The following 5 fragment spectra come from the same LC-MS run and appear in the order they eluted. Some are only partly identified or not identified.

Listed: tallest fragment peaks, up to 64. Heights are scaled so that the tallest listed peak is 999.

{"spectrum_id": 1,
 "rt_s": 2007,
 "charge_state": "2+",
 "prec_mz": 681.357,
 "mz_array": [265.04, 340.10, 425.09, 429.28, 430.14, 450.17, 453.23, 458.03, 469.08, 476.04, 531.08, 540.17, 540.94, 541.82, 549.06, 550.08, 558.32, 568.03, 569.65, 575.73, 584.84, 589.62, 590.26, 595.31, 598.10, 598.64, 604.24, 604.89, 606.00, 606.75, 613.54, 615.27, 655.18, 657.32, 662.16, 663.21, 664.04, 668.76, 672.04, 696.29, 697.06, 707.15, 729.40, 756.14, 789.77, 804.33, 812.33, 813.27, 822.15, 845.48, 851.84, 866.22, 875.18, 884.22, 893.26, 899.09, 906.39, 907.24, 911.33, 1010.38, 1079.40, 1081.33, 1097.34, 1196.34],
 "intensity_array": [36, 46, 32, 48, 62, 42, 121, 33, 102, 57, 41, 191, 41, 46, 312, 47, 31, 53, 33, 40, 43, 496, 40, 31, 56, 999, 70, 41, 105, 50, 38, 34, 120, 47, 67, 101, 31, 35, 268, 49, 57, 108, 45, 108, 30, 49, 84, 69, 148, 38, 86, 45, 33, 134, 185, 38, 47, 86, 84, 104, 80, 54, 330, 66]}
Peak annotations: y2 265.04 | y5 549.06 | y6 606.00 | y7 707.15 | y8 822.15 | y9 893.26 | b4 469.08 | b5 540.17 | b6 655.18 | b7 756.14 | b9 884.22 | b11 1097.34 | b12 1196.34 | y5-H2O 531.08 | y9-H2O 875.18 | b9-H2O 866.22 | b11-H2O 1079.40 | precursor-H2O++ 672.04 | y5 isotope 550.08
Peptide: VQQIADTGANVVF
Confidence in the match: 0.99

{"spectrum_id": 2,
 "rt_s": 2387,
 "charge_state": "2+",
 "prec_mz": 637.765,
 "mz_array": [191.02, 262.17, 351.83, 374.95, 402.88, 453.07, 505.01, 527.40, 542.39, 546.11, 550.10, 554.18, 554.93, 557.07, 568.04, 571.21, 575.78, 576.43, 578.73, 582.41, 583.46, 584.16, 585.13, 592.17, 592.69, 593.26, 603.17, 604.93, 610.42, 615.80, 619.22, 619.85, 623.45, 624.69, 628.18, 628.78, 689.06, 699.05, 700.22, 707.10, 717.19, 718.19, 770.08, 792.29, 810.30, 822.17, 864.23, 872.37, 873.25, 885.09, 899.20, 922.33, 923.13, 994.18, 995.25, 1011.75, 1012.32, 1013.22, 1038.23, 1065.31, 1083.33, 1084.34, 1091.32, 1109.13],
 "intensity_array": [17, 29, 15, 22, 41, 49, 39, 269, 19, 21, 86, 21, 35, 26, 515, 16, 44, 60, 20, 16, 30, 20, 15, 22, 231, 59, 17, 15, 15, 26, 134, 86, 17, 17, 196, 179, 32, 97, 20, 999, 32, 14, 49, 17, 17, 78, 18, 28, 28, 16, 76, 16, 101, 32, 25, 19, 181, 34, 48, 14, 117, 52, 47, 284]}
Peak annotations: y4 453.07 | y5 568.04 | y6 699.05 | y7 770.08 | y8 899.20 | b4 505.01 | b6 707.10 | b7 822.17 | b8 923.13 | b9 1038.23 | b10 1109.13 | y5-H2O 550.10 | b6-H2O 689.06 | b10-H2O 1091.32 | precursor-H2O++ 628.78 | y6 isotope 700.22
Peptide: FLDEAMDTDAF
Confidence in the match: 0.99

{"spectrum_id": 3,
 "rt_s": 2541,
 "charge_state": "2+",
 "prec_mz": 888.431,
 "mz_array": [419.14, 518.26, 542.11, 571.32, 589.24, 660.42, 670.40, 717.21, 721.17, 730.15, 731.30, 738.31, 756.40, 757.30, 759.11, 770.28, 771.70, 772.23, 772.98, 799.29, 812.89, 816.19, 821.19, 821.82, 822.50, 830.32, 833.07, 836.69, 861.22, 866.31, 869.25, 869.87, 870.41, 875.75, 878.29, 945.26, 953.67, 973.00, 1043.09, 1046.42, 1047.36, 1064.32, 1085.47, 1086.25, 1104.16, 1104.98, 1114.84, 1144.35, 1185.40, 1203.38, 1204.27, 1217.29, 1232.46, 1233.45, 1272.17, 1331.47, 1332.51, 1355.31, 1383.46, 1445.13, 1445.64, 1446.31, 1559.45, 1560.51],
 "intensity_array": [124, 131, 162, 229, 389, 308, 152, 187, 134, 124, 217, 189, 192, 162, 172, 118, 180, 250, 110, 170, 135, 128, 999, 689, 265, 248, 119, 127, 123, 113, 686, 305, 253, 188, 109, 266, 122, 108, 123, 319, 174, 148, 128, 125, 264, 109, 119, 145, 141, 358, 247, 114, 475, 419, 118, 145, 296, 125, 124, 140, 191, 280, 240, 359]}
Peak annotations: y3 419.14 | y4 518.26 | y5 589.24 | y6 660.42 | y7 731.30 | y8 830.32 | y9 945.26 | y10 1046.42 | y11 1232.46 | y12 1331.47 | b5 542.11 | b11 1185.40 | precursor-H2O++ 878.29 | y10 isotope 1047.36 | y11 isotope 1233.45
Peptide: TPDEVWTDVAAAVDER as its M+2 isotope
Confidence in the match: 0.90

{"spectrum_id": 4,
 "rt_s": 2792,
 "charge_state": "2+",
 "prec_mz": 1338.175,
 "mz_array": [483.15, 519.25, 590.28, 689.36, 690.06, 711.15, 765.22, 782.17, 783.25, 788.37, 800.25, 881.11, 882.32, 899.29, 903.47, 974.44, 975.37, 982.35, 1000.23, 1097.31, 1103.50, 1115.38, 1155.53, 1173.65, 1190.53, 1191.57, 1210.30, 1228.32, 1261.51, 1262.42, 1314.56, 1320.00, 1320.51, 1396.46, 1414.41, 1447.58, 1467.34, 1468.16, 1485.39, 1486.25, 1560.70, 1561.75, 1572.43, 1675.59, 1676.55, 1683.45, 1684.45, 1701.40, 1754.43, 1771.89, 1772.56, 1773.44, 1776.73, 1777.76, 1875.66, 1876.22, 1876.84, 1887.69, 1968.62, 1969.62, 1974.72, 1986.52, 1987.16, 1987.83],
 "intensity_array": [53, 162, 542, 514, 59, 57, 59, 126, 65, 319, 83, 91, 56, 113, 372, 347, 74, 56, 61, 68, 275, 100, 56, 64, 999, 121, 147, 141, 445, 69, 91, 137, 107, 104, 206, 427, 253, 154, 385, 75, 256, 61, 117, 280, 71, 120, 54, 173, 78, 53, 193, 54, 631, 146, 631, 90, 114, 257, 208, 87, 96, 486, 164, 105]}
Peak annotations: y5 519.25 | y6 590.28 | y7 689.36 | y8 788.37 | y9 903.47 | y10 974.44 | y11 1103.50 | y12 1190.53 | y13 1261.51 | y15 1447.58 | y16 1560.70 | y17 1675.59 | y18 1776.73 | y19 1875.66 | y20 1974.72 | b8 800.25 | b9 899.29 | b10 1000.23 | b11 1115.38 | b12 1228.32 | b14 1414.41 | b15 1485.39 | b16 1572.43 | b18 1772.56 | b19 1887.69 | y12-NH3 1173.65 | y14-H2O 1314.56 | b8-H2O 782.17 | b10-H2O 982.35 | b11-H2O 1097.31 | b14-H2O 1396.46 | y10 isotope 975.37 | y12 isotope 1191.57 | y13 isotope 1262.42 | b15 isotope 1486.25 | y16 isotope 1561.75 | y17 isotope 1676.55 | b18 isotope 1773.44 | y18 isotope 1777.76
Peptide: TNVLDASVVTDLDAASEADVVAGSVTR
Confidence in the match: 0.99

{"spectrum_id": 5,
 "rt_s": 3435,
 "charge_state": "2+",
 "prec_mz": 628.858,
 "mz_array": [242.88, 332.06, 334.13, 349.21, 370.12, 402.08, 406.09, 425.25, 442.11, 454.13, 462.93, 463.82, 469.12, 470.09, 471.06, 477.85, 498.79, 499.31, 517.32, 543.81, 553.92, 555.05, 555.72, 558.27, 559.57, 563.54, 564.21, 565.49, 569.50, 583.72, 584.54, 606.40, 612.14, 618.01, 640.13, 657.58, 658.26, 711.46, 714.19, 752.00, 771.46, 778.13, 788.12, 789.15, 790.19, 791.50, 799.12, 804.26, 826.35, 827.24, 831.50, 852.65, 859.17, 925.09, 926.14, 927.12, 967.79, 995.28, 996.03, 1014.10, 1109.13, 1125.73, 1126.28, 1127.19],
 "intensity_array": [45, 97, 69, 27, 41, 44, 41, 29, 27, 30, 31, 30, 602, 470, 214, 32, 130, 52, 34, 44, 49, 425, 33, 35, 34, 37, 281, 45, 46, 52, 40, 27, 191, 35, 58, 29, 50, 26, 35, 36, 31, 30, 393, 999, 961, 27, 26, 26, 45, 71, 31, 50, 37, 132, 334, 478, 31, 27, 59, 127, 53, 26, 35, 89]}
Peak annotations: y3 332.06 | y7 788.12 | b4 370.12 | b5 469.12 | b8 826.35 | b9 925.09 | b10-NH3 995.28
Peptide: AVQAVDELVSLL
Confidence in the match: 0.40
Next best: another sequence or form, probability 0.60

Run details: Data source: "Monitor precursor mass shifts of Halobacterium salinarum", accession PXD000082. The study's record names Halobacterium salinarum and Homo sapiens. The study monitors systematic precursor mass shifts in high-resolution LC-MS/MS proteomics data, using tryptic digests of Halobacterium salinarum NRC-1 lysates, including a gas vesicle-depleted lysate, and human lung adenocarcinoma cell line lysates. This run is a gas vesicle-depleted lysate of H. salinarum NRC-1. Conditions of this sample: strain: NRC-1; material: gas vesicle-depleted cell lysate; medium: complex Halobacterium medium with trace metals (CM+). The protein sample was treated with trypsin for digestion. Spectra were recorded on LTQ Orbitrap using CID fragmentation. Fragment m/z values are accurate only to about 0.5.